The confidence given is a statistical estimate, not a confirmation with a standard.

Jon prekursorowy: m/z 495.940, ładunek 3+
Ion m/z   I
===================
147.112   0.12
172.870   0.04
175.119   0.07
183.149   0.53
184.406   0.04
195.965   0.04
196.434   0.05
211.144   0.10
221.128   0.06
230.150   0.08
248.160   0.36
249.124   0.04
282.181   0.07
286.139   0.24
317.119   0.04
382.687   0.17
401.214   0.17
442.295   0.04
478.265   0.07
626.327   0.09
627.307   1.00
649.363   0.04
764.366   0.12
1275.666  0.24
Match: PLAVDLLHPEPQ[Deamidated]R
P(correct): 98%
Matched intensity: 73%
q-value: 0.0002
From protein: Small ribosomal subunit protein eS27 (rps-27, Q9TXP0)
Protein positions: 2-14
Measured neutral mass: 1484.798 Da
Residues whose order the peaks leave open: P1-L2, V4-L7, P9-E10, P11-Q12
Annotation:
- 175.12: y1
- 183.15: a2
- 211.14: b2
- 282.18: b3
- 286.14: internal-AVD
- 382.69: y6++
- 401.21: y3
- 478.27: b5-H2O
- 627.31: y5
- 764.37: y6
- 1275.67: y11

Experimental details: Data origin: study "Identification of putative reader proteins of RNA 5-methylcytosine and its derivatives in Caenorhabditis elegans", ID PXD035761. Source species: Caenorhabditis elegans. Sample conditions: material: whole worm lysate, RNA bait pulldown; time: gravid adult; medium: NGM plates with E. coli HB101. The protein sample was treated with trypsin for digestion. Run on Q Exactive. Processing: isotope clusters collapsed and converted to charge 1; other peaks left as measured.